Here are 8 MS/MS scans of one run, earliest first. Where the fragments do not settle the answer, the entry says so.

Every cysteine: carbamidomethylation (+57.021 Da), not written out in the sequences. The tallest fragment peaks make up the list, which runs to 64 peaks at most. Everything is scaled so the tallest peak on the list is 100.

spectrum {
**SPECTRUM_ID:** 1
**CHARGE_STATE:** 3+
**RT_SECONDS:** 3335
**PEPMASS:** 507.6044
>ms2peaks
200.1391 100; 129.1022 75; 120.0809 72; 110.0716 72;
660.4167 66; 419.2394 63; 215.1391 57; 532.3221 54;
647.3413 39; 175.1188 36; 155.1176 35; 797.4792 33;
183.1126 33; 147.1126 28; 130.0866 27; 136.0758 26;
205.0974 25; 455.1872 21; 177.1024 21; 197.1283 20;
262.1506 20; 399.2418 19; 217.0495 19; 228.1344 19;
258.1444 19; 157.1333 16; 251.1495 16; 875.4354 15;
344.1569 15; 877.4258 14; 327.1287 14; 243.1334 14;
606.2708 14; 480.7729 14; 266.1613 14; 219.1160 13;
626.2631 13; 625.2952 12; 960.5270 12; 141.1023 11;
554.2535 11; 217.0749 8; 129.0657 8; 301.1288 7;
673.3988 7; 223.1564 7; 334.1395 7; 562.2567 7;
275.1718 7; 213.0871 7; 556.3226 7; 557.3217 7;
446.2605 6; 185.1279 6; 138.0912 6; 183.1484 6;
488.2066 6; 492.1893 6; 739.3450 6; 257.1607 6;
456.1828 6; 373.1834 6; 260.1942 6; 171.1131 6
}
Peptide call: NLGFEYHKLPFR
Probability correct: 99%
Other candidates: none
Observed mass: 1519.791 Da
Peaks accounted for:
175.1188  y1 +R
419.2394  y3 +PF
532.3221  y4 +L
660.4167  y5 +K
797.4792  y6 +H
399.2418  y6 2+
480.7729  y7 2+ +Y
647.3413  y10 2+ +GFE
228.1344  b2 +NL
200.1391  a2
257.1607  a3
171.1131  internal LG
177.1024  internal GF-CO
205.0974  internal GF
266.1613  internal HK
301.1288  internal YH
334.1395  internal GFE
110.0716  H immonium
120.0809  F immonium
136.0758  Y immonium

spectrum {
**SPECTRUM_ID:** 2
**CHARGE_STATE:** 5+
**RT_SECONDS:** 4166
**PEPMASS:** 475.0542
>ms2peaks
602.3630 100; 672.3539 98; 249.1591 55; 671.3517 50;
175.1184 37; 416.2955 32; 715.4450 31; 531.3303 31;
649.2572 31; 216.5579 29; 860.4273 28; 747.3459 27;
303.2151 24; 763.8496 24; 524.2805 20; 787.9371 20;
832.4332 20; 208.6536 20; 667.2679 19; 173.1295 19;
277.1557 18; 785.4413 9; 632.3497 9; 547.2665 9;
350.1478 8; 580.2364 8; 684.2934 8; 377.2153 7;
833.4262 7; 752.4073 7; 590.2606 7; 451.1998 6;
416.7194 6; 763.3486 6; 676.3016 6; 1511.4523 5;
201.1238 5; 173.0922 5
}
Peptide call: QTHTESIAEFRENILADIKR
Probability correct: 90%
Other candidates: none
Observed mass: 2370.235 Da
Peaks accounted for:
175.1184  y1 +R
303.2151  y2 +K
416.2955  y3 +I
208.6536  y3 2+
531.3303  y4 +D
602.3630  y5 +A
715.4450  y6 +L
752.4073  y12 2+
787.9371  y13 2+ +A
684.2934  b6
350.1478  b3-NH3
451.1998  b4-NH3
580.2364  b5-NH3
667.2679  b6-NH3
763.3486  b13-H2O 2+
763.8496  b13-NH3 2+
173.1295  internal SI-CO
201.1238  internal SI
547.2665  internal FREN

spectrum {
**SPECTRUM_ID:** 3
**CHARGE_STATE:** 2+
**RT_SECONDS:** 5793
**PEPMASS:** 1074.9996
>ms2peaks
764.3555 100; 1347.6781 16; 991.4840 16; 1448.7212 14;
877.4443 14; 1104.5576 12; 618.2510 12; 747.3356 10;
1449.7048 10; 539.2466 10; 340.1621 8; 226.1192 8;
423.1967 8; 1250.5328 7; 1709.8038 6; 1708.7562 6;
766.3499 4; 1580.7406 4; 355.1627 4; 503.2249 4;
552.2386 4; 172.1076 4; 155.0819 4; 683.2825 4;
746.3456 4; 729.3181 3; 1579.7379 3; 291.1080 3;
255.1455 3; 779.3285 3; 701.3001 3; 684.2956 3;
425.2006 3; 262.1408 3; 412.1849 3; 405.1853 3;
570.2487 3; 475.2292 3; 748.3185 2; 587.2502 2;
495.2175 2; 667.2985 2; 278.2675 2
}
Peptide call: GTGPGAEMTGWLNLPQNYDK
Probability correct: 99%
Other candidates: none
Observed mass: 2147.985 Da
Peaks accounted for:
262.1408  y2 +DK
425.2006  y3 +Y
539.2466  y4 +N
667.2985  y5 +Q
764.3555  y6 +P
877.4443  y7 +L
991.4840  y8 +N
1104.5576  y9 +L
1347.6781  y11 +GW
1448.7212  y12 +T
1579.7379  y13 +M
570.2487  b7
701.3001  b8 +M
746.3456  y6-H2O
747.3356  y6-NH3
423.1967  b6-H2O
552.2386  b7-H2O
683.2825  b8-H2O
155.0819  internal GP
226.1192  internal PQ
340.1621  internal PQN
355.1627  internal PGAE
503.2249  internal PQNY
587.2502  internal PGAEMT
618.2510  internal PQNYD
1580.7406  y13 isotope

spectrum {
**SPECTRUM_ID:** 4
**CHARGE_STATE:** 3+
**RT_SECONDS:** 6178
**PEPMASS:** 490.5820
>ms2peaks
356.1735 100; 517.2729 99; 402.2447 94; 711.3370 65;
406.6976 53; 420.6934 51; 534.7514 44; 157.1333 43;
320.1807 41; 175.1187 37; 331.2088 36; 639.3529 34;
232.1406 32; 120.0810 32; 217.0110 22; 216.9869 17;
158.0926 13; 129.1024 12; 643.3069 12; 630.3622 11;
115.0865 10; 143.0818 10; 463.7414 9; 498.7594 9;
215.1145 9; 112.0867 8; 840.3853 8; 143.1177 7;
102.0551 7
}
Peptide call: FEDLTLAYLGDGR
Probability correct: 90%
Other candidates: none
Observed mass: 1468.724 Da
Peaks accounted for:
175.1187  y1 +R
232.1406  y2 +G
517.2729  y5 +LGD
158.0926  y1-NH3
215.1145  y2-NH3
102.0551  E immonium
112.0867  R-NH3 immonium
120.0810  F immonium

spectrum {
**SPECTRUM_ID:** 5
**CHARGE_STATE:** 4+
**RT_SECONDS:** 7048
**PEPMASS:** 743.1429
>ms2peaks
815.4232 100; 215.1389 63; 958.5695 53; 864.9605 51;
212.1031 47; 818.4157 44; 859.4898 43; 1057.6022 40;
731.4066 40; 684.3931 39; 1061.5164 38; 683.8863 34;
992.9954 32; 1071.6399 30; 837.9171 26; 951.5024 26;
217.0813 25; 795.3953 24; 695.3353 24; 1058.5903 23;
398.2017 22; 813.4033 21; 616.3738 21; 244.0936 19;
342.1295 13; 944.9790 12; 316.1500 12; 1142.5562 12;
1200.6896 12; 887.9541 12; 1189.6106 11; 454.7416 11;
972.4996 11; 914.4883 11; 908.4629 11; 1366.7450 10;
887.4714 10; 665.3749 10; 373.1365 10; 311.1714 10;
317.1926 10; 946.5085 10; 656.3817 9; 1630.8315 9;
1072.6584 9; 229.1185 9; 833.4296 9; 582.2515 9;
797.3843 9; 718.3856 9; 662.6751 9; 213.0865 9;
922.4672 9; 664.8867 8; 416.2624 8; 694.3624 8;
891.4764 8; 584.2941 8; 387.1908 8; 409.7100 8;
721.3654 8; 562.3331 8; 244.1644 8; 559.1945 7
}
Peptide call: QGAIDNLTLTDVVGEDQEIVKDSLVAAR
Probability correct: 90%
Other candidates: none
Observed mass: 2968.542 Da
Peaks accounted for:
317.1926  y3 +AAR
416.2624  y4 +V
616.3738  y6 +SL
731.4066  y7 +D
859.4898  y8 +K
958.5695  y9 +V
1071.6399  y10 +I
1200.6896  y11 +E
664.8867  y12 2+ +Q
815.4232  y15 2+ +GED
864.9605  y16 2+ +V
914.4883  y17 2+ +V
813.4033  b8
1142.5562  b11 +LTD
582.2515  b6-NH3
694.3624  b7-H2O
695.3353  b7-NH3
795.3953  b8-H2O
316.1500  internal TDV
373.1365  internal EDQ

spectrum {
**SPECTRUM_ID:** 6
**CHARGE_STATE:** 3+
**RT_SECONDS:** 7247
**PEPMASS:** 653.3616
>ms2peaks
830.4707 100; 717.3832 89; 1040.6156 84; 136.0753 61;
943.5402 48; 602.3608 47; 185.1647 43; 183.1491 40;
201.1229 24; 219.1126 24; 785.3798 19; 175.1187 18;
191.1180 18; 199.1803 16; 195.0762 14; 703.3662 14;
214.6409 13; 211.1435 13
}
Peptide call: FALLDDATAPLIDNITVR
Probability correct: 90%
Other candidates: none
Observed mass: 1957.063 Da
Peaks accounted for:
175.1187  y1 +R
602.3608  y5
717.3832  y6 +D
830.4707  y7 +I
1040.6156  y9 +PL
219.1126  b2 +FA
191.1180  a2
183.1491  internal PL-CO
201.1229  internal TV
211.1435  internal PL

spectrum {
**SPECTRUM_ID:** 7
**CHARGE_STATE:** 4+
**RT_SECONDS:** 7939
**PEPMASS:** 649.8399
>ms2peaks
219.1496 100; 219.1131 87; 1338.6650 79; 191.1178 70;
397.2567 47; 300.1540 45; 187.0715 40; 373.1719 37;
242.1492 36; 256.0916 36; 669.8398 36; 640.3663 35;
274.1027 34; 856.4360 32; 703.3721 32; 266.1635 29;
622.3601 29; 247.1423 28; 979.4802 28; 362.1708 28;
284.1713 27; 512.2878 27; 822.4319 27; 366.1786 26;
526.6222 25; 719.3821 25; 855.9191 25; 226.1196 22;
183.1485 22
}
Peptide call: EGLLQVFVDSAVADFDKLHDLHK
Probability correct: 90%
Other candidates: none
Observed mass: 2595.330 Da
Peaks accounted for:
284.1713  y2 +HK
397.2567  y3 +L
512.2878  y4 +D
1338.6650  y11
669.8398  y11 2+
719.3821  y12 2+ +V
855.9191  y15 2+ +DSA
187.0715  b2 +EG
300.1540  b3 +L
640.3663  b6 +LQV
266.1635  y2-H2O
622.3601  b6-H2O
242.1492  internal AVA
256.0916  internal DSA-H2O
274.1027  internal DSA
362.1708  internal FVD
366.1786  internal LHD
373.1719  internal VDSA

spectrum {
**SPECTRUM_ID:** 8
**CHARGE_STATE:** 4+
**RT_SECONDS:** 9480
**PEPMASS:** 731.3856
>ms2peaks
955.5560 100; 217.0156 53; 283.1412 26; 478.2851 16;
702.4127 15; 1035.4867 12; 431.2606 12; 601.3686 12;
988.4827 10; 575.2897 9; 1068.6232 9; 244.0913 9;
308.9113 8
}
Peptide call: VGADTYIWEFVSGSSAALLPGVTGIGGLGK
Probability correct: 60%
Other candidates: none
Observed mass: 2921.513 Da
Peaks accounted for:
431.2606  y5
601.3686  y7 +GI
702.4127  y8 +T
955.5560  y11 +PGV
478.2851  y11 2+
1068.6232  y12 +L
1035.4867  b9
244.0913  internal GAD

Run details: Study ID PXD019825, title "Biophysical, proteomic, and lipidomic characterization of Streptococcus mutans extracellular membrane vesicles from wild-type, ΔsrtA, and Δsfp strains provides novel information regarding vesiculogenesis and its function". The sample was obtained from Streptococcus mutans serotype C. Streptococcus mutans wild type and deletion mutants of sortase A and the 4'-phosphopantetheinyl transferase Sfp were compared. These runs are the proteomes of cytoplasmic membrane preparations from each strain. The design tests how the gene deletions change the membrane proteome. Proteolysis: trypsin. For these measurements the instrument was Q Exactive HF.